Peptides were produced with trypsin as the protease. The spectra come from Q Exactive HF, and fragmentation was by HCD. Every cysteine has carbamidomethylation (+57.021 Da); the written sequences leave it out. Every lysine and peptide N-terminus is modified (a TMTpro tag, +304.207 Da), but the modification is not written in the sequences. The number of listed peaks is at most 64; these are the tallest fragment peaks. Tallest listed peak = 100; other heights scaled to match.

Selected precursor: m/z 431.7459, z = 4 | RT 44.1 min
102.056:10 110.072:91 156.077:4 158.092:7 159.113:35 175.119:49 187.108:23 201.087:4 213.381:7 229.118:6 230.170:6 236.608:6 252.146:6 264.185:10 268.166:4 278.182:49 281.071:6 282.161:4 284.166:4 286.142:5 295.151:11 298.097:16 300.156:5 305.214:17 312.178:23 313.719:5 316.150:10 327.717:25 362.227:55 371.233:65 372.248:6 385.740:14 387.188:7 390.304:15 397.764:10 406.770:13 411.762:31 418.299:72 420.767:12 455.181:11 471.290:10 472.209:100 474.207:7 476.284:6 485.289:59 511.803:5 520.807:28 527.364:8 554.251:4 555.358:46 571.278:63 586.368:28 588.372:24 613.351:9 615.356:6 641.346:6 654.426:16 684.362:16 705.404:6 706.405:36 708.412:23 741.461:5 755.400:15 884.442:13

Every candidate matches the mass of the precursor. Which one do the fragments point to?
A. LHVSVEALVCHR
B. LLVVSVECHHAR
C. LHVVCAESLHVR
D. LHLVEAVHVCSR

LHVSVEALVCHR, candidate A.

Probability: 99%
Peak assignments:
y1: 175.119
y2: 312.178
y3: 472.209
y3^2: 236.608
y4: 571.278
y4^2: 286.142
y5: 684.362
y6: 755.400
y7: 884.442
b1: 418.299
b2: 555.358
b2^2: 278.182
b3: 654.426
b3^2: 327.717
b4: 741.461
b4^2: 371.233
b5^2: 420.767
b6^2: 485.289
b7^2: 520.807
y1-17: 158.092
y2-17: 295.151
y3-17: 455.181
y4-17: 554.251
b4-18^2: 362.227
b5-18^2: 411.762
b6-18^2: 476.284
b7-18^2: 511.803
a1: 390.304
a2: 527.364
VS-28 internal: 159.113
VS internal: 187.108
EA internal: 201.087
VE internal: 229.118
CH internal: 298.097
VEA internal: 300.156
SVE internal: 316.150
SVEA internal: 387.188
E immonium: 102.056
H immonium: 110.072
tag ion: 305.214